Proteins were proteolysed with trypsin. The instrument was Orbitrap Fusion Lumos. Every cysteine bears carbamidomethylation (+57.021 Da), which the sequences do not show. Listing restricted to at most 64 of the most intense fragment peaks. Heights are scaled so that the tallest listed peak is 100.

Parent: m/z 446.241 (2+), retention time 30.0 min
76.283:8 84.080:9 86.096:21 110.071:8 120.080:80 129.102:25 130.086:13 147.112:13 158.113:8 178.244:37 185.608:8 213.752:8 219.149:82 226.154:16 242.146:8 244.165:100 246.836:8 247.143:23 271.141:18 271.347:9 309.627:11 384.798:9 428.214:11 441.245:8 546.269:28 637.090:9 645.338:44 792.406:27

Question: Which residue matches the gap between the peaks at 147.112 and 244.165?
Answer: The interval measures 97.053 and matches proline (P), residue mass 97.053.

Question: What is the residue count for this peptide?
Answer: It has 8 residues.

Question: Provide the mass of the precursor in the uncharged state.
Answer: Neutral mass = 2 × (m/z − 1.00728) = 890.467 Da.

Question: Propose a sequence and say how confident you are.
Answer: VFVNGMPK
How sure: 0.99

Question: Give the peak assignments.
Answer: [(84.080, "imm K-NH3"), (120.080, "imm F"), (129.102, "y1-H2O"), (130.086, "y1-NH3"), (147.112, "y1"), (219.149, "a2"), (226.154, "y2-H2O"), (244.165, "y2"), (247.143, "b2"), (271.141, "int. VNG"), (546.269, "y5"), (645.338, "y6"), (792.406, "y7")]